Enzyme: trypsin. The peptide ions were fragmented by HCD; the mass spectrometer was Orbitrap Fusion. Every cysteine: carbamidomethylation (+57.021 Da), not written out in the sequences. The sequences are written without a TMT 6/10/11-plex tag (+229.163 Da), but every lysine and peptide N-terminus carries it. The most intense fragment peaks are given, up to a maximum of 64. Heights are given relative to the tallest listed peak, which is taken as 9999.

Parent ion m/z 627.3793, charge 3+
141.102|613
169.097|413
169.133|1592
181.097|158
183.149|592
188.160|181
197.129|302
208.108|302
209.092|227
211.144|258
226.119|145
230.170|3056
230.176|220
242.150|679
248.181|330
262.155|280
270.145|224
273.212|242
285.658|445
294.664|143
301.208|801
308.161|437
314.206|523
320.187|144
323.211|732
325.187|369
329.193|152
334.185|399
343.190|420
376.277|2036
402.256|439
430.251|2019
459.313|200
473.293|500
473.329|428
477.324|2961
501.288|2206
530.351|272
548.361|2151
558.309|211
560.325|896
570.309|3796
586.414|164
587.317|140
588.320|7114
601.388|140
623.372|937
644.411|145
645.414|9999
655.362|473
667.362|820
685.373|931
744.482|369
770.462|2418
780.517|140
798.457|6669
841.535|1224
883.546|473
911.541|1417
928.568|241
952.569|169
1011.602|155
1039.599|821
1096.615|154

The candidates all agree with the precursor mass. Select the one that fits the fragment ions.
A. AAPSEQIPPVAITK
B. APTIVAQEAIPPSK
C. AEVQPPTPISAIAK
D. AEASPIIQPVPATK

Choice D (AEASPIIQPVPATK). b and y ions with a match: 4 for A, 4 for B, 3 for C and 15 for D.

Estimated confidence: 99%
Explained peaks:
ion	m/z
internal-PA-CO	141.102
internal-PA	169.097
internal-PV-CO	169.133
internal-PI-CO	183.149
internal-PV	197.129
internal-PI	211.144
internal-QP	226.119
tag ion	230.170
internal-IQ	242.150
internal-PAT	270.145
a_1	273.212
b_1	301.208
y_4-H2O²⁺	314.206
y_4²⁺	323.211
internal-QPV	325.187
y_1	376.277
a_2	402.256
b_2	430.251
y_2-H2O	459.313
a_3	473.293
y_2	477.324
b_3	501.288
y_3-H2O	530.351
y_3	548.361
a_4	560.325
b_4-H2O	570.309
b_4	588.320
y_4	645.414
b_5-H2O	667.362
b_5	685.373
y_5	744.482
a_6	770.462
b_6	798.457
y_6	841.535
a_7	883.546
b_7	911.541
y_7-NH3	952.569
a_8	1011.602
b_8	1039.599